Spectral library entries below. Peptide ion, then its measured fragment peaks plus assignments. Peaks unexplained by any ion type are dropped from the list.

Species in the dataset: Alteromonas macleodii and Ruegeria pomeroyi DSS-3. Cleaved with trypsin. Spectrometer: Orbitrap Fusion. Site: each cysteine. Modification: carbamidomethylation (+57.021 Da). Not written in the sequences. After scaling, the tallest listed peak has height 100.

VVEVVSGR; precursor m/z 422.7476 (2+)
158.092:7 "y1-NH3";171.149:72 "a2";175.119:27 "y1";187.108:2 "int(VS)";199.144:29 "b2";
201.123:23 "int(VE-CO)";211.108:2 "int(VE-H2O)";215.116:4 "y2-NH3";229.118:16 "int(VE)";232.141:5 "y2";
244.129:2 "int(VSG)";302.146:10 "y3-NH3";310.176:3 "b3-H2O";319.172:16 "y3";328.186:12 "b3";
401.214:4 "y4-NH3";418.241:28 "y4";517.309:36 "y5";628.341:12 "y6-H2O";646.351:100 "y6";
745.421:12 "y7"
Confidence: very strong

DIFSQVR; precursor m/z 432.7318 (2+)
157.107:1 "y1-H2O";158.092:5 "y1-NH3";175.119:18 "y1";201.123:100 "a2";207.112:2 "int(FS-CO)";
216.098:4 "int(SQ)";229.118:10 "b2";233.164:8 "int(IF-CO)";235.107:3 "int(FS)";257.160:4 "y2-NH3";
261.161:1 "int(IF)";274.187:3 "y2";315.166:1 "int(SQV)";345.154:3 "int(FSQ-H2O)";363.165:3 "int(FSQ)";
376.186:2 "b3";385.216:2 "y3-NH3";402.245:6 "y3";471.266:1 "y4-H2O";472.251:2 "y4-NH3";
489.278:34 "y4";618.336:5 "y5-H2O";619.323:5 "y5-NH3";636.345:79 "y5"
Confidence: very strong

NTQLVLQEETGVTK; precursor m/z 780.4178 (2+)
185.164:4 "int(LV-CO)";188.103:20 "a2";198.087:13 "b2-H2O";199.071:5 "b2-NH3";201.123:7 "int(VT)";
212.101:4 "int(TQ-H2O)";213.159:5 "int(LV)";214.155:7 "int(QL-CO)";216.097:25 "b2";230.114:18 "int(TQ)";
230.150:5 "y2-H2O";242.150:32 "int(QL)";248.159:33 "y2";316.162:4 "a3";326.144:36 "b3-H2O";
327.129:17 "b3-NH3";341.218:12 "int(QLV)";343.197:14 "int(TQL)";344.155:66 "b3";347.226:6 "y3";
371.194:6 "int(LQE)";387.152:4 "int(QEE)";404.248:28 "y4";439.228:13 "b4-H2O";457.239:57 "b4";
505.298:27 "y5";538.301:4 "b5-H2O";539.282:11 "b5-NH3";556.306:13 "b5";634.339:16 "y6";
663.865:6 "y12-H2O(2+)";763.380:27 "y7";873.426:13 "y8-H2O";874.420:21 "y8-NH3";891.435:47 "y8";
986.513:5 "y9-H2O";1004.522:100 "y9";1103.590:74 "y10";1216.674:48 "y11";1327.695:6 "y12-NH3";
1344.740:12 "y12"
Confidence: very strong

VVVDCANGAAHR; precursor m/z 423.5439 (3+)
158.093:2 "y1-NH3";171.149:100 "a2";172.072:1 "int(NG)";175.119:28 "y1";187.108:9 "int(VD-CO)";
199.144:38 "b2";204.080:9 "int(CA-CO)";209.103:3 "int(AH)";215.103:11 "int(VD)";232.075:7 "int(CA)";
243.109:2 "int(ANG)";248.070:5 "int(DC-CO)";256.138:2 "y5(2+)";276.065:14 "int(DC)";294.169:1 "y2-H2O";
295.151:5 "y2-NH3";298.213:1 "b3";304.649:1 "y6-NH3(2+)";312.178:15 "y2";340.164:1 "y7-NH3(2+)";
346.118:2 "int(CAN)";347.102:4 "int(DCA)";348.681:1 "y7(2+)";366.189:2 "y3-NH3";375.134:11 "int(VDC)";
383.216:22 "y3";413.242:2 "b4";420.184:10 "y8-NH3(2+)";428.697:13 "y8(2+)";446.169:2 "int(VDCA)";
454.253:11 "y4";461.145:1 "int(DCAN)";474.199:1 "int(VVDC)";477.204:3 "y9-H2O(2+)";477.698:6 "y9-NH3(2+)";
486.210:12 "y9(2+)";494.248:3 "y5-NH3";511.274:42 "y5";526.740:2 "y10-H2O(2+)";527.233:3 "y10-NH3(2+)";
535.745:7 "y10(2+)";573.266:1 "b5";608.291:12 "y6-NH3";625.317:47 "y6";679.328:12 "y7-NH3";
696.354:32 "y7";839.362:5 "y8-NH3";856.384:17 "y8";954.387:6 "y9-NH3";971.411:20 "y9"
Confidence: very strong